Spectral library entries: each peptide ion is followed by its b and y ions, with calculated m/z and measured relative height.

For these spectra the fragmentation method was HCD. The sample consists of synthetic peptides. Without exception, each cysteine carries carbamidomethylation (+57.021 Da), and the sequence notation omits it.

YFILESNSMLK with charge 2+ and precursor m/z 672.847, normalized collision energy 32
147.11; 9 "y1"
260.20; 6 "y2"
311.14; 100 "b2"
391.24; 6 "y3"
424.22; 17 "b3"
478.27; 6 "y4"
592.31; 6 "y5"
679.34; 32 "y6"
808.39; 56 "y7"
921.47; 80 "y8"
1034.56; 59 "y9"
1181.62; 7 "y10"

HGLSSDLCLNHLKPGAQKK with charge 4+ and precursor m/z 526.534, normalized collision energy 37
147.11; 18 "y1"
195.09; 29 "b2"
275.21; 10 "y2"
308.17; 18 "b3"
314.69; 13 "y6 2+"
395.20; 11 "b4"
403.27; 2 "y3"
474.30; 4 "y4"
503.81; 9 "y9 2+"
531.32; 11 "y5"
560.83; 10 "y10 2+"
597.26; 100 "b6"
617.37; 11 "y11 2+"
617.79; 3 "b11 2+"
628.38; 58 "y6"
674.33; 2 "b12 2+"
697.39; 23 "y12 2+"
710.35; 26 "b7"
753.93; 3 "y13 2+"
756.47; 20 "y7"
811.45; 5 "y14 2+"
869.56; 10 "y8"
870.38; 6 "b8"
898.48; 4 "y16 2+"
1006.62; 3 "y9"
1097.50; 4 "b10"

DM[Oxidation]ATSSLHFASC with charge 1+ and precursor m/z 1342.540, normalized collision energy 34
179.05; 3 "y1"
263.07; 8 "b2"
266.08; 11 "y2"
334.11; 9 "b3"
337.12; 2 "y3"
435.15; 15 "b4"
484.19; 7 "y4"
522.19; 3 "b5"
609.22; 5 "b6"
621.24; 100 "y5"
722.30; 6 "b7"
734.33; 14 "y6"
821.36; 11 "y7"
859.36; 40 "b8"
908.39; 10 "y8"
1006.43; 19 "b9"
1009.44; 6 "y9"
1077.47; 11 "b10"
1080.48; 5 "y10"
1164.50; 3 "b11"
1227.51; 2 "y11"

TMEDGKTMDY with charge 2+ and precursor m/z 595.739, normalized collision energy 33
182.08; 51 "y1"
233.10; 100 "b2"
297.11; 36 "y2"
362.14; 8 "b3"
428.15; 4 "y3"
529.20; 7 "y4"
545.22; 3 "y9 2+"
657.29; 11 "y5"
662.28; 33 "b6"
714.31; 47 "y6"
763.33; 9 "b7"
829.34; 63 "y7"
894.37; 6 "b8"
958.38; 97 "y8"
1009.40; 9 "b9"
1089.42; 8 "y9"

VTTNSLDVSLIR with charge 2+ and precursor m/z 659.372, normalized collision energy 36
175.12; 36 "y1"
201.12; 35 "b2"
288.20; 9 "y2"
401.29; 8 "y3"
488.32; 41 "y4"
503.25; 3 "b5"
587.39; 89 "y5"
702.41; 100 "y6"
815.50; 57 "y7"
902.53; 74 "y8"
1016.57; 60 "y9"
1117.62; 72 "y10"
1218.67; 16 "y11"

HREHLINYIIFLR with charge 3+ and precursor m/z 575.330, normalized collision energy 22
175.12; 5 "y1"
280.64; 5 "b4 2+"
337.18; 57 "b5 2+"
393.72; 100 "b6 2+"
435.27; 20 "y3"
450.74; 57 "b7 2+"
532.28; 98 "b8 2+"
548.36; 58 "y4"
560.27; 12 "b4"
582.86; 3 "y9 2+"
588.82; 73 "b9 2+"
645.36; 26 "b10 2+"
661.44; 43 "y5"
673.35; 13 "b5"
718.89; 8 "b11 2+"
775.44; 7 "b12 2+"
786.44; 8 "b6"
824.50; 31 "y6"
938.55; 78 "y7"
1051.63; 12 "y8"

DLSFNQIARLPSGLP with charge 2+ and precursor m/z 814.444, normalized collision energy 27
116.07; 84 "y1"
229.12; 19 "b2"
229.15; 11 "y2"
286.18; 2 "y3"
316.15; 17 "b3"
373.21; 1 "y4"
463.22; 3 "b4"
470.26; 51 "y5"
523.27; 32 "b9 2+"
526.32; 2 "y10 2+"
577.26; 6 "b5"
579.82; 16 "b10 2+"
583.34; 17 "y6"
628.34; 7 "b11 2+"
656.87; 2 "y12 2+"
671.86; 5 "b12 2+"
700.37; 82 "b13 2+"
705.32; 17 "b6"
739.45; 33 "y7"
756.91; 65 "b14 2+"
810.48; 61 "y8"
818.40; 13 "b7"
889.44; 8 "b8"
923.57; 35 "y9"
1045.54; 37 "b9"
1051.63; 20 "y10"
1158.63; 100 "b10"
1165.67; 25 "y11"
1312.74; 5 "y12"
1342.71; 6 "b12"
1399.77; 34 "y13"
1512.82; 51 "b14"